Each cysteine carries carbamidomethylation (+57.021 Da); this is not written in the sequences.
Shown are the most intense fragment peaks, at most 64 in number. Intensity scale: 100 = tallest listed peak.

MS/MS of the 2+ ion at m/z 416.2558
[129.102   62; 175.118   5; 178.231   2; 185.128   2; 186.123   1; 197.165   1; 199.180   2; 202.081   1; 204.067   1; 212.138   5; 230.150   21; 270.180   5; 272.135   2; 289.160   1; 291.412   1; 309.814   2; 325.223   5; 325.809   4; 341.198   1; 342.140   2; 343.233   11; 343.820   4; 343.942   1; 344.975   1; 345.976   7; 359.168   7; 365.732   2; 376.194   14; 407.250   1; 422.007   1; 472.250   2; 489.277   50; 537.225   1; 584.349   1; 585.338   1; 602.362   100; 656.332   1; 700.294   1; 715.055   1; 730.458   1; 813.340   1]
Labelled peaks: 175.118 (y1 +R), 289.160 (y2 +N), 376.194 (y3 +S), 489.277 (y4 +I), 602.362 (y5 +I), 730.458 (y6 +K), 365.732 (y6 2+), 230.150 (b2 +TK), 343.233 (b3 +I), 272.135 (y2-NH3), 359.168 (y3-NH3), 472.250 (y4-NH3), 584.349 (y5-H2O), 585.338 (y5-NH3), 212.138 (b2-H2O), 325.223 (b3-H2O), 407.250 (prec-H2O 2+), 202.081 (internal SN)
Best candidate: TKIISNR, 0.99
PTMs: none
Elemental formula: C35H66N12O11
Monoisotopic mass: 830.4974 Da
Explained intensity: 69%
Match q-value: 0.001
Source protein: Epidermal growth factor receptor (EGFR, P00533)
Position in protein: 488-494
Precursor neutral mass: 830.497 Da
Residues whose order the peaks leave open: none

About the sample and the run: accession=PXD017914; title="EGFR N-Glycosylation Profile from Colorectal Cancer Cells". Organism of origin: Homo sapiens. Experimental condition: material: EGFR immunoprecipitate from colorectal cancer cells (in-gel digest); extract: EGFR immunoprecipitation, ~170 kDa gel band. Proteins were cut into peptides with trypsin. Instrument and fragmentation method: Orbitrap Fusion, HCD.